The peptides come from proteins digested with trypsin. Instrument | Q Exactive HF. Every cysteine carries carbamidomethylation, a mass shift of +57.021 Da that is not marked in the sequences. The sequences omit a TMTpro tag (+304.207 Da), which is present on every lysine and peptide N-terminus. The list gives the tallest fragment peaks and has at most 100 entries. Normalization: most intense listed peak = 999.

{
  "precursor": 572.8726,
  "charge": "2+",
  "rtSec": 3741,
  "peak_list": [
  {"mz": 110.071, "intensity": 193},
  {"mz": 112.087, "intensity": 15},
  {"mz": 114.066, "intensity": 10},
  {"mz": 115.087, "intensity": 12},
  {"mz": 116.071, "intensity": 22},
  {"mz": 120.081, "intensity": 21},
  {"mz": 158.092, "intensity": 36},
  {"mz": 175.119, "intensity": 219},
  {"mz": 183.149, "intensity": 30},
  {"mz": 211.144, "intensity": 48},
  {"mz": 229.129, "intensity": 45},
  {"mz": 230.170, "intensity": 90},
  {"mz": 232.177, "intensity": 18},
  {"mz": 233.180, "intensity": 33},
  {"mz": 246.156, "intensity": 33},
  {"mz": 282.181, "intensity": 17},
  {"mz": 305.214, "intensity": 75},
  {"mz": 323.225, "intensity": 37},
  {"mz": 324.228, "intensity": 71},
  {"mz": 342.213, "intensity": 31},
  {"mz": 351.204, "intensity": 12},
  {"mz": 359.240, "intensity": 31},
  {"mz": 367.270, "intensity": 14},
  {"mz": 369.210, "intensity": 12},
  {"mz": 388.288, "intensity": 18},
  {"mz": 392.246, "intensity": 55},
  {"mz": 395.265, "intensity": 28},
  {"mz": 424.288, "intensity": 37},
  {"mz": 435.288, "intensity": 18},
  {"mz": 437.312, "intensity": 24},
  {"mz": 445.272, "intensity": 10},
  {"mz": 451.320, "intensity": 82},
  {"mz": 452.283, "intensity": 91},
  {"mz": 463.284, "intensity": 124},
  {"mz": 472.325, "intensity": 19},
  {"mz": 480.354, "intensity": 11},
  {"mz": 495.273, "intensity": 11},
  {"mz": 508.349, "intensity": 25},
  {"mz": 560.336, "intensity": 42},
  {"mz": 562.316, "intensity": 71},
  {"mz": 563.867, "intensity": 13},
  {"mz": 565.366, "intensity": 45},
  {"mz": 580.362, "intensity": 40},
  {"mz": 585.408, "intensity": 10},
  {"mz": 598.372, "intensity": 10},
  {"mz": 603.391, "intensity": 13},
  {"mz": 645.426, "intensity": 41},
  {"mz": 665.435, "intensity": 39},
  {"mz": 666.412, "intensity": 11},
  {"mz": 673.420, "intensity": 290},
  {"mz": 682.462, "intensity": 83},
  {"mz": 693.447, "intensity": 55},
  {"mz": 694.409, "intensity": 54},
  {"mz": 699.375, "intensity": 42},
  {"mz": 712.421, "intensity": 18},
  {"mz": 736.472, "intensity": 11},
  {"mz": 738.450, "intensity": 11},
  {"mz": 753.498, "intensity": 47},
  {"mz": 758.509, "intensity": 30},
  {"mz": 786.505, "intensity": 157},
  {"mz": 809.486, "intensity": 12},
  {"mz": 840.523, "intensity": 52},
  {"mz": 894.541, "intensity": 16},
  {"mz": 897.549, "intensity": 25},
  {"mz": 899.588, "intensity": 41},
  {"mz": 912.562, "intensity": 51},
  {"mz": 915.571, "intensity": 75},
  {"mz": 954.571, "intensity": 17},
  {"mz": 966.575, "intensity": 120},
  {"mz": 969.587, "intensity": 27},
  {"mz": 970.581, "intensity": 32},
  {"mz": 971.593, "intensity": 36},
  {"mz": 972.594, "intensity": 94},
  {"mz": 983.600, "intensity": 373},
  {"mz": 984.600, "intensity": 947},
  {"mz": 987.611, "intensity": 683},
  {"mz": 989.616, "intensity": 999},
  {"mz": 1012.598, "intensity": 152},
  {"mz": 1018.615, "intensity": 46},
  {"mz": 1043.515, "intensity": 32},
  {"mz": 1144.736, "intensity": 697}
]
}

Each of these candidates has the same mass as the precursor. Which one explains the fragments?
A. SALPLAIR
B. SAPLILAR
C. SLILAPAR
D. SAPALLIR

Option B: SAPLILAR. How many b and y ions does each candidate match? 9 for A, 13 for B, 5 for C and 7 for D.

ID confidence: almost certain
Ion assignments: 1144.736 -> precursor | 673.420 -> b4 | 175.119 -> y1 | 786.505 -> b5 | 463.284 -> b2 | 682.462 -> y6 | 305.214 -> whole tag | 392.246 -> b1 | 753.498 -> y7 | 229.129 -> y2-17 | 560.336 -> b3 | 645.426 -> a4 | 899.588 -> b6 | 665.435 -> y6-17 | 158.092 -> y1-17 | 246.156 -> y2 | 342.213 -> y3-17 | 359.240 -> y3 | 758.509 -> a5 | 472.325 -> y4 | 435.288 -> a2 | 112.087 -> imm(R-17) | 563.867 -> precursor-18^2 | 736.472 -> y7-17 | 585.408 -> y5 | 445.272 -> b2-18